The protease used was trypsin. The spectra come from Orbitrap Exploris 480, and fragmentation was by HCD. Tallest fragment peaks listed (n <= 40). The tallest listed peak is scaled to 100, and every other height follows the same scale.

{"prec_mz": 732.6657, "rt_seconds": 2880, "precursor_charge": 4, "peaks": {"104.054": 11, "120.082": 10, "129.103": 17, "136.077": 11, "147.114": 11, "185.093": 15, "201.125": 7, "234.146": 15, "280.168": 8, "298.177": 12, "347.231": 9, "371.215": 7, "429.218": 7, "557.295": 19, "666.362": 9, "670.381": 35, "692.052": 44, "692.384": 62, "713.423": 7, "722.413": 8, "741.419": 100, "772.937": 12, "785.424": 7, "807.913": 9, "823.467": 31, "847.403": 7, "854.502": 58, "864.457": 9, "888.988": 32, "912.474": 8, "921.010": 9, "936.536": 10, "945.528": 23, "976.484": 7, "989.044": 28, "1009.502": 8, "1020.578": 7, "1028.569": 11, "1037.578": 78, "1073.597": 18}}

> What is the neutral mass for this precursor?
2926.634 Da, the result of (m/z minus 1.00728) times 4.

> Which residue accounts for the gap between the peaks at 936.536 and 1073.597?
The distance between the peaks is 137.061, which fits the residue mass of histidine (H), 137.059.

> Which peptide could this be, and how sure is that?
  KEDIALALPSIMTTLEKHEALYLLSK, probability 99%

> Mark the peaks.
104.05 immonium M, 129.10 y1-18, 136.08 immonium Y, 147.11 y1, 185.09 internal PS, 201.13 internal SI, 234.15 y2, 280.17 internal LPS-18, 298.18 internal LPS, 347.23 y3, 371.22 b7^2, 429.22 internal PSIM, 557.30 b5, 670.38 b6, 692.05 y18^3, 692.38 b13^2, 713.42 a7, 722.41 y12^2, 741.42 b7, 772.94 y13^2, 823.47 y14^2, 854.50 b8, 888.99 y15^2, 936.54 y8, 945.53 y16^2, 989.04 y17^2, 1020.58 b10-18, 1028.57 y18-18^2, 1037.58 y18^2, 1073.60 y9